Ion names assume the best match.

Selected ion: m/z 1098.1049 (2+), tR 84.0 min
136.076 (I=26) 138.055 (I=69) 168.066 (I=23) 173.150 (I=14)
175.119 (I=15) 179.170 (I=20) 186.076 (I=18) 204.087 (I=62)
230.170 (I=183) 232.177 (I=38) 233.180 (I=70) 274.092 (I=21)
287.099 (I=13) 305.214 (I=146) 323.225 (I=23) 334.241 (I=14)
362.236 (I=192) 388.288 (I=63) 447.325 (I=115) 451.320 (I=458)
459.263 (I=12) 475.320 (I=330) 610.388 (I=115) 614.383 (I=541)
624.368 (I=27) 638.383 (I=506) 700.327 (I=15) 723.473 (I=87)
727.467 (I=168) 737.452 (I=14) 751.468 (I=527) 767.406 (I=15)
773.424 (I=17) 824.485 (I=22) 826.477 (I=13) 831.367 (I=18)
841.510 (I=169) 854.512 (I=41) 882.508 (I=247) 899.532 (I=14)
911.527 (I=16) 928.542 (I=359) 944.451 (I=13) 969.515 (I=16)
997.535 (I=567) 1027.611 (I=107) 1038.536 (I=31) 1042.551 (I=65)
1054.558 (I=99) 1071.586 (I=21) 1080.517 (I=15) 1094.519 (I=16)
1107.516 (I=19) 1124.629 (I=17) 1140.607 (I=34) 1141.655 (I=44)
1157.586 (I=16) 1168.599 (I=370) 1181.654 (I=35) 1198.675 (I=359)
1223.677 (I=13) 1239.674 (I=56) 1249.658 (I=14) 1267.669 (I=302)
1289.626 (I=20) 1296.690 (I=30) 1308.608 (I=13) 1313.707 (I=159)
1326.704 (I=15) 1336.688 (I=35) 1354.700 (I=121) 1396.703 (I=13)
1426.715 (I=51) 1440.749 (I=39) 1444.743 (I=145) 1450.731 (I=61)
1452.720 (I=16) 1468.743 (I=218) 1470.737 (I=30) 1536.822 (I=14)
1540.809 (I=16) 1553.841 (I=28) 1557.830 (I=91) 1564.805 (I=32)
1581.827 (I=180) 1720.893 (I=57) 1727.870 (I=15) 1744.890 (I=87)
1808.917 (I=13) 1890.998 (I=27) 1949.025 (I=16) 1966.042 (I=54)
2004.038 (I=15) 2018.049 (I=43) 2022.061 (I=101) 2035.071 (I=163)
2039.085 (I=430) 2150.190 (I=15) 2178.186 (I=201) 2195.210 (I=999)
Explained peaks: y1 = 451.320 | y2 = 614.383 | y3 = 727.467 | y4 = 841.510 | y5 = 928.542 | y6 = 1027.611 | y7 = 1141.655 | y8 = 1198.675 | y9 = 1313.707 | y10 = 1444.743 | y11 = 1557.830 | y12 = 1720.893 | b1 = 362.236 | b2 = 475.320 | b3 = 638.383 | b4 = 751.468 | b5 = 882.508 | b6 = 997.535 | b7 = 1054.558 | b8 = 1168.599 | b9 = 1267.669 | b10 = 1354.700 | b11 = 1468.743 | b12 = 1581.827 | b13 = 1744.890 | y4-NH3 = 824.485 | y7-NH3 = 1124.629 | y8-NH3 = 1181.654 | y11-NH3 = 1540.809 | b9-H2O = 1249.658 | b10-H2O = 1336.688 | b11-H2O = 1450.731 | b12-NH3 = 1564.805 | b13-NH3 = 1727.870 | a1 = 334.241 | a2 = 447.325 | a3 = 610.388 | a4 = 723.473 | a5 = 854.512 | a8 = 1140.607 | a9 = 1239.674 | a10 = 1326.704 | a11 = 1440.749 | a12 = 1553.841 | prec = 2195.210 | internal-DGN = 287.099 | imm Y = 136.076 | intact tag = 305.214
Assignment: [TMTpro]-GLYLMDGNVSNIYK[TMTpro] 99%
Elemental formula: C87[13C]14H161N19[15N]4O28S; Mass error: -0.0 ppm; Explained intensity: 79%; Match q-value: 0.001; Protein: Cytoplasmic FMR1-interacting protein (Cyfip2, A0A0G2JT63); Position in protein: 270-283; Taxon: Rattus norvegicus; Cleavage: one end was not made by the enzyme

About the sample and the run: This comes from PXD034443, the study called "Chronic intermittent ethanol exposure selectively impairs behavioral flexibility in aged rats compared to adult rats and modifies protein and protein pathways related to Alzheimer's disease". Derived from Rattus norvegicus. The sample: material: hippocampus; time: young adult (8 weeks old at start); tmt mix: ethanol gavage and water gavage rats; fraction: 13. The enzyme used for digestion was trypsin. The instrument in this experiment was Q Exactive HF.